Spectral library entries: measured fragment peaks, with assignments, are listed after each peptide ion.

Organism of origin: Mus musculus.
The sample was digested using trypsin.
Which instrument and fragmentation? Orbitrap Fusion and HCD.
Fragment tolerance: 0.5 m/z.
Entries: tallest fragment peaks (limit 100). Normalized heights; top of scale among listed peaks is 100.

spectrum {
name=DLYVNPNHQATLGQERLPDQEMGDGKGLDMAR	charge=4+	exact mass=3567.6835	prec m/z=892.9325
'129.21','5'
'136.10','17' = imm(Y)
'137.06','2'
'175.16','3' = y1
'186.22','3'
'187.22','1'
'201.12','14' = a2
'214.15','2'
'229.18','13' = b2
'230.21','3'
'235.15','2'
'263.14','2'
'347.24','6'
'375.29','4'
'377.22','12' = y3
'378.19','2' = y3 M+1
'392.22','27' = b3
'393.17','6' = b3 M+1
'424.45','15' = y8^2
'425.32','3'
'446.38','4'
'463.32','2'
'491.27','10' = b4
'492.26','5'
'510.50','4' = y10^2
'517.29','4'
'560.45','2'
'575.96','6' = y11^2
'576.65','3'
'587.86','2'
'605.26','6'
'645.46','4'
'661.75','3'
'662.39','16' = y6
'663.35','5' = y6 M+1
'697.30','3'
'704.49','7' = y13^2
'716.49','5'
'742.17','14'
'770.77','20'
'795.56','27'
'797.86','6'
'836.19','32'
'836.84','12'
'864.50','14'
'888.72','47' = precursor-H2O^4
'889.58','31'
'918.73','12' = y25^3 or b16^2
'957.06','12'
'973.47','9'
'983.34','19'
'989.19','100' = y27^3 or b27^3
'990.03','28'
'1021.02','14'
'1021.88','13'
'1027.19','64' = y28^3
'1028.00','28'
'1060.26','45' = y29^3
'1065.19','13'
'1102.16','8' = y20^2
'1108.62','5'
'1114.67','28' = y30^3
'1115.63','7'
'1117.81','5'
'1145.87','6' = b20^2
'1209.18','4' = y22^2
'1210.32','16' = b21^2
'1211.18','9'
'1238.40','4'
'1244.77','5' = y23^2
'1276.28','3'
'1304.28','2' = b23^2
'1308.84','4' = y24^2
'1361.87','8' = b24^2
'1362.73','8'
'1390.59','2'
'1393.61','2'
'1407.60','1' = y13
'1408.72','1' = y13 M+1
}
Conf.: 0.99

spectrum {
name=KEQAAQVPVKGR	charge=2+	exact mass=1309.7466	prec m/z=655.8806
'129.17','23'
'136.09','8'
'140.18','13'
'147.13','9'
'149.07','14'
'199.14','19'
'221.10','14'
'240.02','10' = b2-H2O
'244.18','10'
'285.06','12'
'287.05','12'
'298.98','14'
'355.05','66'
'356.00','67'
'356.98','100'
'358.11','25'
'359.03','11'
'360.16','10'
'415.00','17'
'417.00','28'
'429.24','11' = a4
'462.96','14'
'476.85','10'
'478.07','16'
'527.39','25' = y10^2
'542.41','25'
'547.45','17'
'556.31','28' = y5
'591.48','52'
'598.27','18'
'607.07','32'
'647.44','61'
'650.50','57'
'651.69','32'
'755.40','10' = b7
'758.09','7'
'774.72','9'
'778.62','7'
'783.32','14' = y7
'784.30','10'
'818.82','10'
'854.58','11' = y8
'855.42','5' = y8 M+1
'861.79','6'
'893.48','8'
'895.35','5'
'905.96','5'
'911.44','5'
'914.24','8'
'925.55','15' = y9
'926.54','4' = y9 M+1
'955.38','4'
'1005.31','5'
'1053.53','13' = y10
'1054.67','10' = y10 M+1
'1066.54','10'
'1083.50','22'
'1084.43','6'
'1120.44','4'
'1133.57','2'
'1153.40','2'
'1182.06','3'
'1182.69','11' = y11
'1183.67','7' = y11 M+1
'1210.70','2'
'1213.51','2'
'1266.79','1'
}
Conf.: 0.99